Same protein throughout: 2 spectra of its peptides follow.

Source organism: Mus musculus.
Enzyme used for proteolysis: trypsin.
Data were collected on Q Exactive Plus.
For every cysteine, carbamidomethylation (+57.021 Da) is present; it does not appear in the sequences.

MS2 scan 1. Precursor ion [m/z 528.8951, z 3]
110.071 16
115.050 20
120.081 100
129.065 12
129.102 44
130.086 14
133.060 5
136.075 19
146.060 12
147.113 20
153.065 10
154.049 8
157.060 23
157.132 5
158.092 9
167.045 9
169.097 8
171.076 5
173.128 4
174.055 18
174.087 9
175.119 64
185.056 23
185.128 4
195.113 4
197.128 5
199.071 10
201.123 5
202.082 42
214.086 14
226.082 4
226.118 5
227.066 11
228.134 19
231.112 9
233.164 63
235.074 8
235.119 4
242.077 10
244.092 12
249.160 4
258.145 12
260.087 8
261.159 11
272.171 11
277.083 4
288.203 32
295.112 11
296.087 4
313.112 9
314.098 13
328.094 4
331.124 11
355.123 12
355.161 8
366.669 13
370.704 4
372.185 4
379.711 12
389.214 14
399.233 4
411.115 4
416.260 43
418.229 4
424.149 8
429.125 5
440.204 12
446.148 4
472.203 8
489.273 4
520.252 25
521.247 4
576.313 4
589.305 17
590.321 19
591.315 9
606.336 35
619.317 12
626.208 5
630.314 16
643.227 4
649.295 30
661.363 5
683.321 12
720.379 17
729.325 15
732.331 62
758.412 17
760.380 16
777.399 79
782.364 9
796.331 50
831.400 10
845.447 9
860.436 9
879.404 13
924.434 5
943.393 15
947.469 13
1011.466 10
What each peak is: {"y1-NH3": 158.092, "a2": 174.087, "y1": 175.119, "b2-NH3": 185.056, "b2": 202.082, "y2": 288.203, "b3-H2O": 313.112, "b3-NH3": 314.098, "b3": 331.124, "y3-NH3": 399.233, "y3": 416.260, "b4-NH3": 429.125, "b4": 446.148, "y4-NH3": 589.305, "y4": 606.336, "b6-H2O": 643.227, "y5": 720.379, "y6": 777.399, "y7-CH4SO": 860.436, "y7": 924.434, "y8-CH4SO": 947.469, "y8": 1011.466}
Proposed sequence: SNEDQSM(ox)GNW(kyn)QIR
Confidence in the match: 90%

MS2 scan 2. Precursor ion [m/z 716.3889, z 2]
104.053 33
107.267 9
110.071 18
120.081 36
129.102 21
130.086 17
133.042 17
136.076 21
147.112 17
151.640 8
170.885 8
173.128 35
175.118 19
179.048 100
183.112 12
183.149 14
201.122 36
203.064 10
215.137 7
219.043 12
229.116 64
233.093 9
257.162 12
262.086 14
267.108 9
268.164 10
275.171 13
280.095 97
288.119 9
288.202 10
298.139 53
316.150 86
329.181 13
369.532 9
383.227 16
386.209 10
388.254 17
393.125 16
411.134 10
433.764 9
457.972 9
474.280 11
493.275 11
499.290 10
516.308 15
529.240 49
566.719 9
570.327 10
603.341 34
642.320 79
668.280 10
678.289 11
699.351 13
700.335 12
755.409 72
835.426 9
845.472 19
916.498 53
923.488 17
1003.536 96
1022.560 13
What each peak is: {"y1-H2O": 129.102, "y1-NH3": 130.086, "y1": 147.112, "a2": 201.122, "b2": 229.116, "y2-H2O": 257.162, "y2": 275.171, "internal-SAQ(deam)": 288.119, "b3-H2O": 298.139, "b3": 316.150, "internal-LSQ": 329.181, "y3": 388.254, "y9-H2O 2+": 493.275, "y4-NH3": 499.290, "y4": 516.308, "y5": 603.341, "y7": 845.472, "y8": 916.498, "y9": 1003.536}
Proposed sequence: IDSLSAQ(deam)LSQLQK
Confidence in the match: 98%

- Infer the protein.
  Prelamin-A/C (Lmna, P48678).

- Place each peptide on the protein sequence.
  IDSLSAQLSQLQK (299-311), SNEDQSMGNWQIR (458-470).

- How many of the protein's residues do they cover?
  26 of 665 residues; coverage 4%.